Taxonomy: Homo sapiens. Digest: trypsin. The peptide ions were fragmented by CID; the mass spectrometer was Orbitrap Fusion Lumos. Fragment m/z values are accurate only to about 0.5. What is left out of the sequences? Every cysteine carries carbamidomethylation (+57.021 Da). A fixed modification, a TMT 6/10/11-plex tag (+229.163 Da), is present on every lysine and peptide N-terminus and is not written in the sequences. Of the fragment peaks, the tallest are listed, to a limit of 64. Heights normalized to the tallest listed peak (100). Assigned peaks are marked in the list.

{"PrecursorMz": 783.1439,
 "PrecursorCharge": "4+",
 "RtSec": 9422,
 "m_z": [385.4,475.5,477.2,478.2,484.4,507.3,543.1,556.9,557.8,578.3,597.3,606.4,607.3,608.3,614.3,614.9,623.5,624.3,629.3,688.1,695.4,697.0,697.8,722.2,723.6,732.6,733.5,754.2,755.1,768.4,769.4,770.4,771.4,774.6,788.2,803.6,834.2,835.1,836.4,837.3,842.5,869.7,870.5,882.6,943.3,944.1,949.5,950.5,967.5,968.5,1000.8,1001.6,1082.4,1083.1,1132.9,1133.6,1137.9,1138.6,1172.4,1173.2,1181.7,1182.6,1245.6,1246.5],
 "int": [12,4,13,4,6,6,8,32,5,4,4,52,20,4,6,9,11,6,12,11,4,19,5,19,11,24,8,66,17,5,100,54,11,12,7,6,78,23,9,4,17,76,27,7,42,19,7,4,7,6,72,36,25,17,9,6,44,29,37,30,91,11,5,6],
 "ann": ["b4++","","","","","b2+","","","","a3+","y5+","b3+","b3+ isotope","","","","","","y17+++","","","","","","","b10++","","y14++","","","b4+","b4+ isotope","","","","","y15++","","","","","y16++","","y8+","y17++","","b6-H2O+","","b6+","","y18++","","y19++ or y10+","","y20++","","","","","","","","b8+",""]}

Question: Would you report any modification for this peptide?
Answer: None to report.

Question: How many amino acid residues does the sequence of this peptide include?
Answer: 25 residues.

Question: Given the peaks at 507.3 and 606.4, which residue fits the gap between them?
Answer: Gap of 99.1 observed, consistent with residue mass 99.1 for valine (V).

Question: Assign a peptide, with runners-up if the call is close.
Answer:
1. YNVYPTYDFACPIVDSIEGVTHALR	secure, 99%